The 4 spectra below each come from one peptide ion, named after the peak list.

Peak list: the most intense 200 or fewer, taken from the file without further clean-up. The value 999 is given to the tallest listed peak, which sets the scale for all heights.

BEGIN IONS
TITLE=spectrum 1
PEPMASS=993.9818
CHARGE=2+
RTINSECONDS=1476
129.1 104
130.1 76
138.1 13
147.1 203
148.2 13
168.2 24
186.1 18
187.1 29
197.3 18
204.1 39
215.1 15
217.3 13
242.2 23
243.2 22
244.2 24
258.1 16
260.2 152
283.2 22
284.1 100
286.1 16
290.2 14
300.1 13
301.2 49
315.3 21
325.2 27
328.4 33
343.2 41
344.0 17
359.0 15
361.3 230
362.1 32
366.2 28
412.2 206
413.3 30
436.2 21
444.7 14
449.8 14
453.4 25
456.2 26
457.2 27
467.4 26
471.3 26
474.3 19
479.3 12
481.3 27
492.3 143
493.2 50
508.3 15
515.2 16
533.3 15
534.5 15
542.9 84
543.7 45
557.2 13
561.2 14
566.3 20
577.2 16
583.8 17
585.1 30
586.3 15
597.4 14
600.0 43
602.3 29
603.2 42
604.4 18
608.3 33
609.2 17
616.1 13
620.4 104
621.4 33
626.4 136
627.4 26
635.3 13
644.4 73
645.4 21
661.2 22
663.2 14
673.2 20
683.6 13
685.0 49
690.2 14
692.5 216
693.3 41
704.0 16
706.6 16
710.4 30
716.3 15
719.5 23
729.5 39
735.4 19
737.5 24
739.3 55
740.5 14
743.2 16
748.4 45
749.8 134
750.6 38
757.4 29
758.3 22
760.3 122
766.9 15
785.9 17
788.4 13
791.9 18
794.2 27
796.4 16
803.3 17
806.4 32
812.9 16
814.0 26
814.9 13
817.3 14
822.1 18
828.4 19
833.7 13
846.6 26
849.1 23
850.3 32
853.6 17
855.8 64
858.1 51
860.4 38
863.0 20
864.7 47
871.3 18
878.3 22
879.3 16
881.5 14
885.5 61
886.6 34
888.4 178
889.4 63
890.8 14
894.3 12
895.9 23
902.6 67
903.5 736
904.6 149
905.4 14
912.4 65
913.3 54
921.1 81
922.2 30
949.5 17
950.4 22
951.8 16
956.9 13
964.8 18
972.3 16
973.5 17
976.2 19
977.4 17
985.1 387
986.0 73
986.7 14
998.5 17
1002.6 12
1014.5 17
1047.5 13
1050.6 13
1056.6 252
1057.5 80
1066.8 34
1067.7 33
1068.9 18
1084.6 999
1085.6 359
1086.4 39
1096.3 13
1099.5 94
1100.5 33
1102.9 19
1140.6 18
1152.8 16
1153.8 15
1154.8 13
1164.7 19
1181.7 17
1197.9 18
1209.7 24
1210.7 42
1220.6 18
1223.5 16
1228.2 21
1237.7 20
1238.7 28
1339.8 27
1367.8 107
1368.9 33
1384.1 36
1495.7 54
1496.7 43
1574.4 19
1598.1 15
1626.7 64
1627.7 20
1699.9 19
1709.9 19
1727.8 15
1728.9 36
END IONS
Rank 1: SGQSEDRQPVPGQ[+0.9840]QMTLK
P(correct): 0.95
Runners-up: -
Mass error: +0.7 ppm
Share of listed intensity explained: 55%
Protein match: Complement C3 (C3, P01024)
Position in protein: 567-584
Annotation:
ion	m/z
y1-H2O	129.1
y1	147.1
y2-H2O	242.2
y2	260.2
y3	361.3
y3 isotope	362.1
b5-H2O	471.3
y4	492.3
y4 isotope	493.2
b10^2	542.9
y5-H2O	602.3
y5	620.4
y5 isotope	621.4
y12^2	692.5
b7	760.3
y7	806.4
a8	860.4
y8-H2O	885.5
y8-H2O isotope	886.6
b8	888.4
b8 isotope	889.4
y8	903.5
y8 isotope	904.6
b17^2	921.1
parent-H2O^2	985.1
a10	1056.6
b10	1084.6
b10 isotope	1085.6
y10	1099.5
y10 isotope	1100.5
y11-H2O	1209.7
b12	1238.7
b13	1367.8
b13 isotope	1368.9
b14	1495.7
b14 isotope	1496.7
b15	1626.7

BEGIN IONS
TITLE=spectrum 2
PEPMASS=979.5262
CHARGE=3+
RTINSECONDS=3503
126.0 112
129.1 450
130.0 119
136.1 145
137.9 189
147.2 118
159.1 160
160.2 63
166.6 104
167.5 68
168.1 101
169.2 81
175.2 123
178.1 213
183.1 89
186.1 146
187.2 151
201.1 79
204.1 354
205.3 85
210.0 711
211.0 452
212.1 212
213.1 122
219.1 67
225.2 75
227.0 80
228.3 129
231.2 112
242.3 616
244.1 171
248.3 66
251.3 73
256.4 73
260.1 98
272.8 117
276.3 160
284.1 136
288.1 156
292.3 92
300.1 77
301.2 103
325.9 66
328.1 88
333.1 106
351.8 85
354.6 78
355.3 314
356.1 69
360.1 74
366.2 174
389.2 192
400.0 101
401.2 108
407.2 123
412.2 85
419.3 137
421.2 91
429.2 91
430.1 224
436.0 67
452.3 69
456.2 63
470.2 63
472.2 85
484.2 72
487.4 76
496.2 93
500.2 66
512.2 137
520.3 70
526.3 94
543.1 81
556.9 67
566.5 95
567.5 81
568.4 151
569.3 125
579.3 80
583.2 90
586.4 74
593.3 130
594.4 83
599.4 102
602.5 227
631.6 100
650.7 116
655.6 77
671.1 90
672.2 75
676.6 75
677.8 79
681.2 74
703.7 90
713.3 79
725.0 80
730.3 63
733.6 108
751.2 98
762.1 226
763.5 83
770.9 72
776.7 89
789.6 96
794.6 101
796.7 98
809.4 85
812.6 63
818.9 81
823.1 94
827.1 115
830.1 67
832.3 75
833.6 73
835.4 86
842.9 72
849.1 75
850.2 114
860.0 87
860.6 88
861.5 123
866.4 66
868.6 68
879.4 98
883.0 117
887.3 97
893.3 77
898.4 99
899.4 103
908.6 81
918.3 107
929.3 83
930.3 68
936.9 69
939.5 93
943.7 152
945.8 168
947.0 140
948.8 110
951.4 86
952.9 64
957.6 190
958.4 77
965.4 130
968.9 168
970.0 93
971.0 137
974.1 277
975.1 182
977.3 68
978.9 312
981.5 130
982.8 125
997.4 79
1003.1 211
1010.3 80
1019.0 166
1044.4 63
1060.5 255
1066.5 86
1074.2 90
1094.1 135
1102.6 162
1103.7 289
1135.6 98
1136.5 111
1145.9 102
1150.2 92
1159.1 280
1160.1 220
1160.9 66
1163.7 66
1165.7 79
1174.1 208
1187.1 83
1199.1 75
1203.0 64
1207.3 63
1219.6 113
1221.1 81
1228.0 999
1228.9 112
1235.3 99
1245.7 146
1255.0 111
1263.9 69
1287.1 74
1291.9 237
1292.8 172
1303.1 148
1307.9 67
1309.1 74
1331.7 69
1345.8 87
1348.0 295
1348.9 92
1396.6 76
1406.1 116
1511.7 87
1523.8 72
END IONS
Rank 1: LQLKHLSLLTTLSNRVCSQYAAYGEK
P(correct): 0.85
Runners-up: anything else, probability 0.15
Mass error: -0.7 ppm
Share of listed intensity explained: 17%
Protein match: Vitamin D-binding protein (GC, P02774)
Position in protein: 204-229
Annotation:
ion	m/z
y1-H2O	129.1
immonium Y	136.1
y1	147.2
b2-NH3	225.2
b2 or b4^2	242.3
y2	276.3
y3	333.1
b3	355.3
y4	496.2
b13^2	725.0
b15^2	860.0
y8	929.3
y20^2	1102.6
b20^2 or y21-H2O^2	1150.2
y21^2	1159.1
b22^2	1221.1
y22^2	1228.0
y23^2	1291.9

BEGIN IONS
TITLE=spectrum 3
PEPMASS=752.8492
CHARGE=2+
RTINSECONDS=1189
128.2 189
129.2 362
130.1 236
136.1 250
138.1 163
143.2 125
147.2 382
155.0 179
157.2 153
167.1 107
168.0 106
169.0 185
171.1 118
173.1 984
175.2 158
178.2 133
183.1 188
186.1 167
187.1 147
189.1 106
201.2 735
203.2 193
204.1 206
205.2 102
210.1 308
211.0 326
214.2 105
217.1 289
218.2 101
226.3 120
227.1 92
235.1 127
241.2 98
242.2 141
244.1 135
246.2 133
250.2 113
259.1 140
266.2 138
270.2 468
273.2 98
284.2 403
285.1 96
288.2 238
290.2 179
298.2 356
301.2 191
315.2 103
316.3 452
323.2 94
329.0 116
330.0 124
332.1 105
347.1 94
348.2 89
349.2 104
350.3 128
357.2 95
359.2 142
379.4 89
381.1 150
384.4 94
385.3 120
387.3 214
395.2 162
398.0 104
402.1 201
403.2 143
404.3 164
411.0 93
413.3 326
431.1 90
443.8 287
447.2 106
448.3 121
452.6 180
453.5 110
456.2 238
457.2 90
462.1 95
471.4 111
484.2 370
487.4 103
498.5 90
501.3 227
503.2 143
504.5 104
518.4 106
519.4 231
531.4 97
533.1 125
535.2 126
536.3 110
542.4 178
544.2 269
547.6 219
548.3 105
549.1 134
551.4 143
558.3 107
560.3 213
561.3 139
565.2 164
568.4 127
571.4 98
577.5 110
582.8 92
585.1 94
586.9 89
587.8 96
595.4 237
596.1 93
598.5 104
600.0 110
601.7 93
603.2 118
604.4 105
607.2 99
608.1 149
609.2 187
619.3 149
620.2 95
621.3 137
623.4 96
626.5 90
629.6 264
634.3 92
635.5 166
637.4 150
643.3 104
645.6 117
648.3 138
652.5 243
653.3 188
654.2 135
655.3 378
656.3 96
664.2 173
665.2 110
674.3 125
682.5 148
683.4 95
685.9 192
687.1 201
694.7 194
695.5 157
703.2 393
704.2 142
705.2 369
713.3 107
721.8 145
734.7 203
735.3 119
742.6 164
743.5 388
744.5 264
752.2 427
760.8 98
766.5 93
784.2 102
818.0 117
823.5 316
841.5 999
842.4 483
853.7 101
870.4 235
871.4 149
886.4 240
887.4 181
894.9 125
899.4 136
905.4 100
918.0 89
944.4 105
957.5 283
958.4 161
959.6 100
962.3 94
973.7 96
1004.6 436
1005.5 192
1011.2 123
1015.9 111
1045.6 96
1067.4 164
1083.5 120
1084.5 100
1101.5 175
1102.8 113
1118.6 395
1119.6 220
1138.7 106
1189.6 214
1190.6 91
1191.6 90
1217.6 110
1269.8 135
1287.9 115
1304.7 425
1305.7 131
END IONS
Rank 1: VTDANYGELQ[+0.9840]EHK
P(correct): 0.99
Runners-up: -
Mass error: -0.2 ppm
Share of listed intensity explained: 27%
Protein match: V-set and transmembrane domain-containing protein 2A (VSTM2A, Q8TAG5)
Position in protein: 129-141
Annotation:
ion	m/z
y1-H2O	129.2
immonium Y	136.1
y1	147.2
a2	173.1
b2	201.2
y2	284.2
a3	288.2
b3-H2O	298.2
b3	316.3
a4	359.2
b4	387.3
y3	413.3
b5-NH3	484.2
b5	501.3
y4	542.4
y5	655.3
y5 isotope	656.3
y7	841.5
y7 isotope	842.4
y8	1004.6
y8 isotope	1005.5
y9	1118.6
y9 isotope	1119.6
y10	1189.6
y10 isotope	1190.6
y11	1304.7
y11 isotope	1305.7

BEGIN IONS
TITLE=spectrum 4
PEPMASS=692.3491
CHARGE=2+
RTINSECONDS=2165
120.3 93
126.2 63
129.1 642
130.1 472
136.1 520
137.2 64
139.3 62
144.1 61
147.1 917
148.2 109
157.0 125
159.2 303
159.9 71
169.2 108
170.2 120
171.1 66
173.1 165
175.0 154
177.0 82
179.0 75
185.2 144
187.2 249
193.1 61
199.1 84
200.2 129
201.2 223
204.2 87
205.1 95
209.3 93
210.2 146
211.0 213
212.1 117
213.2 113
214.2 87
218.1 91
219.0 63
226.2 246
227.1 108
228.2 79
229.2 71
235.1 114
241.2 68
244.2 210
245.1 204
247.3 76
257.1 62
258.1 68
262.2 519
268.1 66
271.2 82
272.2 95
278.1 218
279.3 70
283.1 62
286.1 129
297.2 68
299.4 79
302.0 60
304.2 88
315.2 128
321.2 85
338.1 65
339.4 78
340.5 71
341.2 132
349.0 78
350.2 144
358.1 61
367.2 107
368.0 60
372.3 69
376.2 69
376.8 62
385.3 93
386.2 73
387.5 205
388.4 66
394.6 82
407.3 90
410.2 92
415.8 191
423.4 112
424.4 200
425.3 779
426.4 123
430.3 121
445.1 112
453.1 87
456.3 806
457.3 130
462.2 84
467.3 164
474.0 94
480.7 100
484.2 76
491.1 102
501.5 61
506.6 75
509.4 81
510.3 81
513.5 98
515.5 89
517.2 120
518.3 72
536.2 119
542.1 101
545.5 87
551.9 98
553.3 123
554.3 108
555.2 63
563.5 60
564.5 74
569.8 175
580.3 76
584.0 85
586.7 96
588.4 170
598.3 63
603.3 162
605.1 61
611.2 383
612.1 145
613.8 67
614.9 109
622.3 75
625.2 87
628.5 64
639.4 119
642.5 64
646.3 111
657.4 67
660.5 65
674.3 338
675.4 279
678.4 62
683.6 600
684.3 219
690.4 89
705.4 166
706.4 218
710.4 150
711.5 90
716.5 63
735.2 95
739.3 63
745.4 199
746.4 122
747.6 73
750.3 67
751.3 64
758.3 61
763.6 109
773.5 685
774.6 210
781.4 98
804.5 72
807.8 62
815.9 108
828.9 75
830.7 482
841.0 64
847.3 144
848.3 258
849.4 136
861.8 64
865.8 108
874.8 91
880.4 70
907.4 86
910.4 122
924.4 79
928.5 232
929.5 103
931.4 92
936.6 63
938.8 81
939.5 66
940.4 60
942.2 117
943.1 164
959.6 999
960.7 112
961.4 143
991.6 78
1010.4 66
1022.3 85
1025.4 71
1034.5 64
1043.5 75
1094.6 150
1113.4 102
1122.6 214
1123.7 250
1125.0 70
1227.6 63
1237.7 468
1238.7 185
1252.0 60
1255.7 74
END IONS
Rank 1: RALDFAVGEYN[+0.9840]K
P(correct): 0.99
Runners-up: -
Mass error: +0.4 ppm
Share of listed intensity explained: 37%
Protein match: Cystatin-C (CST3, P01034)
Position in protein: 51-62
Annotation:
ion	m/z
a1	129.1
immonium Y	136.1
y1	147.1
a2	200.2
b2-H2O	210.2
y2-H2O	244.2
y2	262.2
b3	341.2
y3-H2O	407.3
y3	425.3
y3 isotope	426.4
b4	456.3
b4 isotope	457.3
y4	554.3
y5	611.2
y5 isotope	612.1
b6-NH3	657.4
b6	674.3
parent-H2O^2	683.6
y6	710.4
y6 isotope	711.5
b7	773.5
b7 isotope	774.6
y7	781.4
y8	928.5
y8 isotope	929.5
b9	959.6
b9 isotope	960.7
y9-H2O	1025.4
y9	1043.5
b10	1122.6
y11	1227.6
b11	1237.7
b11 isotope	1238.7

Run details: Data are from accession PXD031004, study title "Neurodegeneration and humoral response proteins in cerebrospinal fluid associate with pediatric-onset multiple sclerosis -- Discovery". Sample from Homo sapiens. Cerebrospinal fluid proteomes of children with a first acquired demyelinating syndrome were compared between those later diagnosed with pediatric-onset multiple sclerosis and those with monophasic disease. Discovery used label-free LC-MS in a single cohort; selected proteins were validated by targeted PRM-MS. Digestion: trypsin. The data come from Orbitrap Fusion. Fragment masses are of low resolution, good to about 0.5 m/z.